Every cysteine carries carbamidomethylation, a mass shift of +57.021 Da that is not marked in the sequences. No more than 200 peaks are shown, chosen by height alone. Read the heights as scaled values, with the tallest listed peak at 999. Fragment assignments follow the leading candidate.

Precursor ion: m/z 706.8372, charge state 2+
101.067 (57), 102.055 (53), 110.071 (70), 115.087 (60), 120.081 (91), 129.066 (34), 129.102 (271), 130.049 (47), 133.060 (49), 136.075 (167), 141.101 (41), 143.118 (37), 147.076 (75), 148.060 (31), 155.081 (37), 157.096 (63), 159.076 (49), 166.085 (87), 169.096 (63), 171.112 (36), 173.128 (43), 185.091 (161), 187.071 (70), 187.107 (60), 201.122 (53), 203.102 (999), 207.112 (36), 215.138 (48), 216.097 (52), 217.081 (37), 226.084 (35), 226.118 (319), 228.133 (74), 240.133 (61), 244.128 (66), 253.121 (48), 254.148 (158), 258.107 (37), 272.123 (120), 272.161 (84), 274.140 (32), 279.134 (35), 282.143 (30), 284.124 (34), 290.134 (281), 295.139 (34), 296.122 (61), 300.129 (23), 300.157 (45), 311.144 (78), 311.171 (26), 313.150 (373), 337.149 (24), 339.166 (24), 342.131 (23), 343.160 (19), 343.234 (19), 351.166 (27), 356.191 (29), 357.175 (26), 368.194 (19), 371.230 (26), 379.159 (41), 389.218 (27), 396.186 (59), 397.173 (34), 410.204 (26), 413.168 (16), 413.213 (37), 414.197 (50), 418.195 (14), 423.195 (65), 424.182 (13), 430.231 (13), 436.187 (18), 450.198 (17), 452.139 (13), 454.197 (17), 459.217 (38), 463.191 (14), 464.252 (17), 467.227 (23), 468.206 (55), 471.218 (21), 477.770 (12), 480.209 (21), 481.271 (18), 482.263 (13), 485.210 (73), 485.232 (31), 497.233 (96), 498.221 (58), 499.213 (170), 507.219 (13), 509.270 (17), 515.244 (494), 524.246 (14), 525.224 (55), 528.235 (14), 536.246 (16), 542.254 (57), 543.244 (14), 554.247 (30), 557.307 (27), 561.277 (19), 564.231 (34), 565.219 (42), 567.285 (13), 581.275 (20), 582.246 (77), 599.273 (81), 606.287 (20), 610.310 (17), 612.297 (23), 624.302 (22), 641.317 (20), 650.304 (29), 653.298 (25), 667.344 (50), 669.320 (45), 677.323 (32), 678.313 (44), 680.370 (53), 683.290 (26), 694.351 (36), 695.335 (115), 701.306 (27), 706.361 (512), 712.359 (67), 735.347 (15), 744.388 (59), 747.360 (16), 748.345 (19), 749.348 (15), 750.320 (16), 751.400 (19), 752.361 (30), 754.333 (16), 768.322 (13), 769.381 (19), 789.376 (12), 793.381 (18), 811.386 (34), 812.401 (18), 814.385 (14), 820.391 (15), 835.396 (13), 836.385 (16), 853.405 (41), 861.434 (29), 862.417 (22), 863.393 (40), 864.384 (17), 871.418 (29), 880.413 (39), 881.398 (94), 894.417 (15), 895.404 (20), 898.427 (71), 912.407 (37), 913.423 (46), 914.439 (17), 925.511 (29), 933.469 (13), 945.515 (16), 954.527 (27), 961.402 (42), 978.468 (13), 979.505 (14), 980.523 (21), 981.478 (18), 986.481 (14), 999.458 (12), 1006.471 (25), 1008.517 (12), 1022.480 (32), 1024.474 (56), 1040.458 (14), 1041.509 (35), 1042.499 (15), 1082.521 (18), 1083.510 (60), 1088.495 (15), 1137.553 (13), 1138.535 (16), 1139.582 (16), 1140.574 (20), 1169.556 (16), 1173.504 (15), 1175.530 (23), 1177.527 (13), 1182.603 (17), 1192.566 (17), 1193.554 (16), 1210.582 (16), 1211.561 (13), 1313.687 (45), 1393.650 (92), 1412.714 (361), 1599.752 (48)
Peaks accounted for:
102.055: E immonium
143.118: internal-GI-CO
159.076: a2
171.112: internal-GI
185.091: y2-H2O
187.071: b2
203.102: y2
216.097: internal-QS
226.118: internal-PQ
228.133: internal-LN
272.123: y3-H2O
272.161: a3
282.143: b3-H2O
284.124: internal-GEP
290.134: y3
295.139: internal-PQS-H2O
300.129: internal-NQG
300.157: b3
313.150: internal-PQS
343.160: internal-DLN
356.191: internal-LNQ
357.175: internal-GIGE
396.186: b4-H2O
397.173: b4-NH3
410.204: internal-PQSP
413.213: internal-LNQG
414.197: b4
418.195: y4
471.218: internal-DLNQ
497.233: y5-H2O
498.221: y5-NH3
515.244: y5
524.246: b5-H2O
525.224: b5-NH3
542.254: b5
582.246: b6-NH3
599.273: b6
694.351: b7-H2O
695.335: b7-NH3
701.306: y7
712.359: b7
752.361: b8-NH3
769.381: b8
814.385: y8
853.405: y9-H2O
871.418: y9
880.413: b9-H2O
881.398: b9-NH3
898.427: b9
Top hit: ADLNQGIGEPQSPS
Confidence in the match: confident
Chemical formula: C58H93N17O24
Calculated monoisotopic mass: 1411.6579 Da
Error: +1.4 ppm
Share of listed intensity explained: 44%
Cleavages seen: 11 of 13
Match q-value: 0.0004
From protein: EF-hand domain-containing protein D2 (Efhd2, Q9D8Y0)
Measured neutral mass: 1411.660 Da
Order not fixed by the main ion series: A1-D2, P13-S14

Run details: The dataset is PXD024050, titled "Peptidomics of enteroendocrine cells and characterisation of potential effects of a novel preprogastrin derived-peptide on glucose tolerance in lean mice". Sample from Mus musculus. Undigested sample; no protease applied. Acquired on Q Exactive.